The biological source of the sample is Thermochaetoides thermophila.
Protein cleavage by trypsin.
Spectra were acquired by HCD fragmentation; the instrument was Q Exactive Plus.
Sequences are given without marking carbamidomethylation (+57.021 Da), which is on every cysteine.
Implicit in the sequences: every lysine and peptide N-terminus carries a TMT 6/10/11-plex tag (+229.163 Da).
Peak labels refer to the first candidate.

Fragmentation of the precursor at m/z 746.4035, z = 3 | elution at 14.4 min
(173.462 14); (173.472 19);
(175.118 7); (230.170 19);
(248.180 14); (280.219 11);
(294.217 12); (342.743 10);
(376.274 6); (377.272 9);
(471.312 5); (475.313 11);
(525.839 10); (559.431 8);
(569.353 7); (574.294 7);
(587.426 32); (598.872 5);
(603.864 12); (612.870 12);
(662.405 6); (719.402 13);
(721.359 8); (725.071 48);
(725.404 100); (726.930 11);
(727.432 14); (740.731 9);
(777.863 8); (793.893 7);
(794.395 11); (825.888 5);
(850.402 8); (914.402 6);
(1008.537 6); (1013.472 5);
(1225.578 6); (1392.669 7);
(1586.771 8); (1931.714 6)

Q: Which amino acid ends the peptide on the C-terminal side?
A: The residue is arginine (R).

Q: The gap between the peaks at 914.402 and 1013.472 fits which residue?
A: They sit 99.070 apart, and that matches valine (V) (residue mass 99.068).

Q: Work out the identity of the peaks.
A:
y1 +R: 175.12
y8: 914.40
y9 +V: 1013.47
y16^2: 825.89
b1 +K: 587.43
b1^2: 294.22
b2^2 +P: 342.74
b5^2 +PPA: 475.31
b6^2 +T: 525.84
b7^2 +S: 569.35
b8^2 +S: 612.87
b9^2 +V: 662.41
b10^2 +E: 726.93
y6-64: 574.29
y7-64: 721.36
y8-64: 850.40
y14-64: 1392.67
y16-64: 1586.77
y16-64^2: 793.89
b8-18^2: 603.86
a1: 559.43
prec-64^3: 725.07
prec-17^3: 740.73
cleaved tag: 230.17
prec-64^3 isotope: 725.40
b10^2 isotope: 727.43
y16-64^2 isotope: 794.40

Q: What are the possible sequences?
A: {"KPPPATSSVEFM(+15.99)ATGSR": "99%"}

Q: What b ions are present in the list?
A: b1, b2, b5, b6, b7, b8, b9 and b10.

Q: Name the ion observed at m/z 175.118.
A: mz=175.118; ion=y1; description=the last residue (R), charge 1+

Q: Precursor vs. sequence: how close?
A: We calculate m/z 746.4049, so the error is -1.8 ppm.

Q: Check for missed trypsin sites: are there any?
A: Zero.